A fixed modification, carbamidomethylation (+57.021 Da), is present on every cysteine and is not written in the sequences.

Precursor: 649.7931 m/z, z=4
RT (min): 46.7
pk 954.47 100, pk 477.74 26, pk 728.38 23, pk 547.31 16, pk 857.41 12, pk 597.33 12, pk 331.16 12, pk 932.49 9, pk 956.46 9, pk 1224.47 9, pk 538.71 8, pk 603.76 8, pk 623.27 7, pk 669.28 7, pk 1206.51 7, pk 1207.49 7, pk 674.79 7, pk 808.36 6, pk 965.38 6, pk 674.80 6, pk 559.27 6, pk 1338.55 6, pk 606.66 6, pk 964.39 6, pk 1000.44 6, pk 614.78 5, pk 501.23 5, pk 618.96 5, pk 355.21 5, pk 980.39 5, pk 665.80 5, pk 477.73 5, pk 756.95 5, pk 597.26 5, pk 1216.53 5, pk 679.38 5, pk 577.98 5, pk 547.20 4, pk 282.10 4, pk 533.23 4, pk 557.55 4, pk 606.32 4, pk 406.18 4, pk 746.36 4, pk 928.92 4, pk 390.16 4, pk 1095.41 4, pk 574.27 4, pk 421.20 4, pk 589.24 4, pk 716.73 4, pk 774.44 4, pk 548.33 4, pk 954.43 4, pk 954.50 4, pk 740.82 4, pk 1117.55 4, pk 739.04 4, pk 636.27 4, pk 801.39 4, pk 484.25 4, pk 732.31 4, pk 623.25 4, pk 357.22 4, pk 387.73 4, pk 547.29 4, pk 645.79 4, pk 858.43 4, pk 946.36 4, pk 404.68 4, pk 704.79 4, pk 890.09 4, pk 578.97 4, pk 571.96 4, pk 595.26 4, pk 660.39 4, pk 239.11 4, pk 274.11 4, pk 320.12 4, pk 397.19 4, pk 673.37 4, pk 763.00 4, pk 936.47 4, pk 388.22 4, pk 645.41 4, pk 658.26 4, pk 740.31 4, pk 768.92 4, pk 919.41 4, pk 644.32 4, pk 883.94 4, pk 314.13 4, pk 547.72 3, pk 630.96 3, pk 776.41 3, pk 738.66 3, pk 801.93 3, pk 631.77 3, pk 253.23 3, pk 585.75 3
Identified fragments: y8 954.47 | y8++ 477.74 | y6 728.38 | y7 857.41 | y5 597.33 | b12++ 674.79 | y9++ 559.27 | b9 1000.44 | y3 355.21 | b12-H2O++ 665.80 | b11-H2O 1216.53 | b10++ 574.27 | b13++ M+1 740.82 | y9 1117.55 | y4 484.25 | y8-H2O 936.47 | b13++ 740.31
Best hit: AAIEGEHYEFSNMYPEMLEHAK (prob. 90%)
Theoretical neutral mass: 2595.1410 Da | Precursor mass error: +0.9 ppm | Cleavages seen: 10 of 21 | From protein: Rubrerythrin (NEF87_000310, A0ABY6HKI0) | Protein positions: 71-92

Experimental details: The sample was sourced from Candidatus Lokiarchaeum ossiferum. Recorded for this sample: material: formaldehyde-crosslinked cell lysate; treatment: anti-Lokiactin antibody pull-down; extract: immunoprecipitation, on-bead digest. Proteins were proteolysed with trypsin. Tandem mass spectra were obtained on timsTOF HT.